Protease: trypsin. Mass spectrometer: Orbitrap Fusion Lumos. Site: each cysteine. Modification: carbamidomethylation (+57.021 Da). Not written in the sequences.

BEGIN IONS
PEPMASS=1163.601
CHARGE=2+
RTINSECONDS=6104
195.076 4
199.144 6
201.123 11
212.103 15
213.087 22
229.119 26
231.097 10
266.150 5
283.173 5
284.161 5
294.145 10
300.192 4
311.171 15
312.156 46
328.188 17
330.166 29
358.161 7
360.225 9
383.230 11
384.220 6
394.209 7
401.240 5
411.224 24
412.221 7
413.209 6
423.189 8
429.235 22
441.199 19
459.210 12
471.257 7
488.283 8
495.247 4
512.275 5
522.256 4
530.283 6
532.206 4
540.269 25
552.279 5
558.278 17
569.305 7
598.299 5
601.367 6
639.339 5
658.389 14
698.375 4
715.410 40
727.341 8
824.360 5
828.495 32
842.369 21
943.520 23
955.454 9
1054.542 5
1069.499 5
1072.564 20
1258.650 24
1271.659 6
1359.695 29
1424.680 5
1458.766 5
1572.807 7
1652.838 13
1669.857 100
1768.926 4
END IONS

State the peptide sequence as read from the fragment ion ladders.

From precursor m/z 1163.601 and charge 2+, the neutral mass comes to 2325.187 Da.

Start at 19.018 (water plus a proton) and follow the y series from the C-terminus:
y? 360.225: +341.207 = residues not identified by this step
y? 488.283: +128.058 = Q
y? 601.367: +113.084 = L/I
y? 658.389: +57.022 = G
y? 715.410: +57.021 = G
y? 828.495: +113.085 = L/I
y? 943.520: +115.025 = D
y? 1072.564: +129.044 = E
y? 1258.650: +186.086 = W
y? 1359.695: +101.045 = T
y? 1458.766: +99.071 = V
y? 1572.807: +114.041 = N
y? 1669.857: +97.050 = P
y? 1768.926: +99.069 = V
Going from the last y ion to the whole peptide (MH+): 557.27 = residues not identified by this step

Here is the b series, read from the N-terminus and starting from a proton (1.007):
b2 231.097: +230.090 = a mass that would fit E + T, or M + V
b3 330.166: +99.069 = V
b4 429.235: +99.069 = V
b5 558.278: +129.043 = E

Sequence with mass gaps: [230.090]VVEVPNVTWEDLGGLQ[341.207]. Read L as L or I.

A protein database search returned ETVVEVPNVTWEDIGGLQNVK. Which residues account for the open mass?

230.090 Da is ET, whose residues add up to 230.090.
341.207 Da is NVK, whose residues add up to 341.206.
The peptide's calculated mass is 2325.185 Da.

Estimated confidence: very strong, 99%
Annotation: 360.225 y3 | 488.283 y4 | 601.367 y5 | 658.389 y6 | 715.410 y7 | 828.495 y8 | 943.520 y9 | 1072.564 y10 | 1258.650 y11 | 1359.695 y12 | 1458.766 y13 | 1572.807 y14 | 1669.857 y15 | 1768.926 y16 | 231.097 b2 | 330.166 b3 | 429.235 b4 | 558.278 b5 | 471.257 y4-NH3 | 1652.838 y15-NH3 | 213.087 b2-H2O | 312.156 b3-H2O | 411.224 b4-H2O | 540.269 b5-H2O | 639.339 b6-H2O | 401.240 a4 | 530.283 a5 | 199.144 internal-VV | 201.123 internal-TV | 212.103 internal-PN | 229.119 internal-VE | 300.192 internal-TVV | 311.171 internal-VPN | 328.188 internal-VVE | 358.161 internal-EDI | 412.221 internal-PNVT | 532.206 internal-TWED | 598.299 internal-PNVTW | 727.341 internal-PNVTWE